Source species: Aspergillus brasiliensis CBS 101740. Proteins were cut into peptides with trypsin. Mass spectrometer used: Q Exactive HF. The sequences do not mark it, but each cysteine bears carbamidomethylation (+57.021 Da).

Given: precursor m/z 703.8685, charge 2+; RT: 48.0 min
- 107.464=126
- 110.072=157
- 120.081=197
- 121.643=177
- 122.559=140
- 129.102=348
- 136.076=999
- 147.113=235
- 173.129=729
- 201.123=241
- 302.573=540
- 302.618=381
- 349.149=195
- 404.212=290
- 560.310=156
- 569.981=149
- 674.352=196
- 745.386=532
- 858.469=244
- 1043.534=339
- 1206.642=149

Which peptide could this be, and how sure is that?
SLYGQIANGVAEGK
Probability: 99%

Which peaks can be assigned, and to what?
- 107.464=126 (none)
- 110.072=157 (none)
- 120.081=197 (none)
- 121.643=177 (none)
- 122.559=140 (none)
- 129.102=348 (y(1)-H2O)
- 136.076=999 (Y immonium)
- 147.113=235 (y(1))
- 173.129=729 (a(2))
- 201.123=241 (b(2))
- 302.573=540 (none)
- 302.618=381 (none)
- 349.149=195 (int YGQ)
- 404.212=290 (y(4))
- 560.310=156 (y(6))
- 569.981=149 (none)
- 674.352=196 (y(7))
- 745.386=532 (y(8))
- 858.469=244 (y(9))
- 1043.534=339 (y(11))
- 1206.642=149 (none)

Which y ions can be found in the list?
y1, y4, y6, y7, y8, y9 and y11.

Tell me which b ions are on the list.
b2.

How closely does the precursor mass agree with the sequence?
Referenced to the computed m/z of 703.8673, the error is +1.6 ppm.